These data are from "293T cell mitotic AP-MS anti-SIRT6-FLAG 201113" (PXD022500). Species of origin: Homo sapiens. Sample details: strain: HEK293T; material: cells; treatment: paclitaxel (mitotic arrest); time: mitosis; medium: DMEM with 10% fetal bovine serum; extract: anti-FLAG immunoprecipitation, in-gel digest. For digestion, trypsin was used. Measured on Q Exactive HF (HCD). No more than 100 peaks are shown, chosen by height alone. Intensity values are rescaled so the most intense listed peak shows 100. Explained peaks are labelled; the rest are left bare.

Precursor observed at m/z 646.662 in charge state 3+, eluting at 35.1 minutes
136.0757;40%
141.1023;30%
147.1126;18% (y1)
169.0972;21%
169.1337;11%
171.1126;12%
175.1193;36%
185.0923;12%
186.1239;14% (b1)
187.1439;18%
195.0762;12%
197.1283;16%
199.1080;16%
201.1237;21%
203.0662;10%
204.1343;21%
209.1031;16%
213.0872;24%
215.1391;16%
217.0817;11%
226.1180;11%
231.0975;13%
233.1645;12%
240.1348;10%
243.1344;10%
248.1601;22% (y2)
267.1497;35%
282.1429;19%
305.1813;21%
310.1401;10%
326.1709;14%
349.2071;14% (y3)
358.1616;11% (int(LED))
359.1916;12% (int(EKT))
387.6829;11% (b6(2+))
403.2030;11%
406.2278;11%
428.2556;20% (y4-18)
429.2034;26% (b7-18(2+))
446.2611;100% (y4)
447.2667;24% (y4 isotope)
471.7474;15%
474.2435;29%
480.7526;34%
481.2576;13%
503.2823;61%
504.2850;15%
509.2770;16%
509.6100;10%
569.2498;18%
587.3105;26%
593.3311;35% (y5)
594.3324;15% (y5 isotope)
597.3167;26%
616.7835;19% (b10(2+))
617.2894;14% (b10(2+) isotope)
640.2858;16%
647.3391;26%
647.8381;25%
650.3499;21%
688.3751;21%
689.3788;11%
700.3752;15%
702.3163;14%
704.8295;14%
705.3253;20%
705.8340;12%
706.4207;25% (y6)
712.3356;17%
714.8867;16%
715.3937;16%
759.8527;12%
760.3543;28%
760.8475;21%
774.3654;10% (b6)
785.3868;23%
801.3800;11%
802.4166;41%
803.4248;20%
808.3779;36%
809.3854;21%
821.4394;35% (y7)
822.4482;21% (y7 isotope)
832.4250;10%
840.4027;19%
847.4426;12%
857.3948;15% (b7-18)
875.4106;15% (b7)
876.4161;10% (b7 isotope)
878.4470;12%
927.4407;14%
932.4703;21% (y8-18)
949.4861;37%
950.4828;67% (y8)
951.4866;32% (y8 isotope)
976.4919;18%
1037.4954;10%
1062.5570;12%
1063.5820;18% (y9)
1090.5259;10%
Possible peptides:
* (cam)-KDEKTDTLEDLFPTTK, probability 50%
* K(cam)DEKTDTLEDLFPTTK, probability 40%
Localization is not certain.
Protein: X-ray repair cross-complementing protein 5 (XRCC5, P13010); Taxon: Homo sapiens